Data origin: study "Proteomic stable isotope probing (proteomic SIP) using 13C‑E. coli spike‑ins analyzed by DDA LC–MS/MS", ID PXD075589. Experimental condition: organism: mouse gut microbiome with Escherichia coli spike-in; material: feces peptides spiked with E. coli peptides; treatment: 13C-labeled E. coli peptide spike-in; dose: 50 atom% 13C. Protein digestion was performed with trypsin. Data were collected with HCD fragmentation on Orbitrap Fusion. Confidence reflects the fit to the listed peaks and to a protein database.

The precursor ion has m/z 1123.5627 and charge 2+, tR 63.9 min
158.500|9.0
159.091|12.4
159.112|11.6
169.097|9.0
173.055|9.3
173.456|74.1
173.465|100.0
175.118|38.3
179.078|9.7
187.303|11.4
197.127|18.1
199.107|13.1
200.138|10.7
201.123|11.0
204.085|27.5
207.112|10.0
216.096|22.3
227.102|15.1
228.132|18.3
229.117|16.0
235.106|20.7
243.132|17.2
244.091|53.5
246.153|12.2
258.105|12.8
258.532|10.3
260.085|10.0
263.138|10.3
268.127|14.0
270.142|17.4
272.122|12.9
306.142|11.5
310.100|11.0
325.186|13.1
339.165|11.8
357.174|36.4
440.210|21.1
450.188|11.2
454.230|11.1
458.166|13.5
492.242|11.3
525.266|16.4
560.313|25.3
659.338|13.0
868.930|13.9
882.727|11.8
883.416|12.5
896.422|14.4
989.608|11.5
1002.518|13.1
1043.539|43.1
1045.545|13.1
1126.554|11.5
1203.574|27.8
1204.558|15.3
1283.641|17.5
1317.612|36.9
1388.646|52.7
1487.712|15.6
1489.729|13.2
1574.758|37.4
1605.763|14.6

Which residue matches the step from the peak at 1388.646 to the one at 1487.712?
Gap 99.066: valine (V), residue mass 99.068.

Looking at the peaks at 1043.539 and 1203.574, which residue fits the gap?
The step is 160.035; cysteine (C) with carbamidomethylation has residue mass 160.031 and matches it.

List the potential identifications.
NELTTLSVANC[Carbamidomethyl]PALSDLNASR
ID confidence: very high

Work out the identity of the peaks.
y1 = 175.118; y5 = 560.313; y12 = 1317.612; y13 = 1388.646; y14 = 1487.712; y15 = 1574.758; b2 = 244.091; b3 = 357.174; b10 = 1043.539; b11 = 1203.574; b3-H2O = 339.165; b4-H2O = 440.210; a2 = 216.096

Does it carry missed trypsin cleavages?
Missed sites: 0.

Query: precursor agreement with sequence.
Theory gives m/z 1123.5577; the error is then +4.4 ppm.

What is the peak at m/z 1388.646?
m/z 1388.646 is labelled y13, which refers to the last 13 residues (ANCPALSDLNASR), charge 1+.